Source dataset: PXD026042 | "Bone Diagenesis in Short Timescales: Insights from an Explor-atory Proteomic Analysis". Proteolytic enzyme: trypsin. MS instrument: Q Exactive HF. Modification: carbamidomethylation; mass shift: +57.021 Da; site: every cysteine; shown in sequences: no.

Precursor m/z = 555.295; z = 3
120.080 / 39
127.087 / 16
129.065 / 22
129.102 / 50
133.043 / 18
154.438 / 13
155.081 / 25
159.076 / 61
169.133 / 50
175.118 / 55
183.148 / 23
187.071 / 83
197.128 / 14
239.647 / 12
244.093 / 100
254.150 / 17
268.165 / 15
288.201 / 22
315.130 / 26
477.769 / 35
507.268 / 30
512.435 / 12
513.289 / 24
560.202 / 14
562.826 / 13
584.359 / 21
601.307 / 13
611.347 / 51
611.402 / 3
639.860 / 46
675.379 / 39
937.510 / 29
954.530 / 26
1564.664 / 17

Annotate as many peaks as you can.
{"244.093": "b3", "187.071": "b2", "159.076": "a2", "175.118": "y1", "611.347": "y11++", "169.133": "int. PV-CO", "639.860": "y12++", "675.379": "y13++", "477.769": "y8++", "937.510": "y8-NH3", "954.530": "y8", "315.130": "b4", "155.081": "int. GP", "513.289": "y9++", "129.065": "int. AG", "584.359": "y5", "133.043": "Imm-C(cam)", "254.150": "int. GPV", "127.087": "int. GP-CO", "268.165": "int. PVA", "197.128": "int. PV", "562.826": "y10++"}

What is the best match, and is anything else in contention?
  DAGAAGPVAPLCPGRVR (99%)

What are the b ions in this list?
b2, b3 and b4.

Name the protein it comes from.
Alpha-2-HS-glycoprotein (Ahsg, P24090, Rattus norvegicus), residues 332 to 348.

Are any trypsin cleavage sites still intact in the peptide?
1, namely after R15.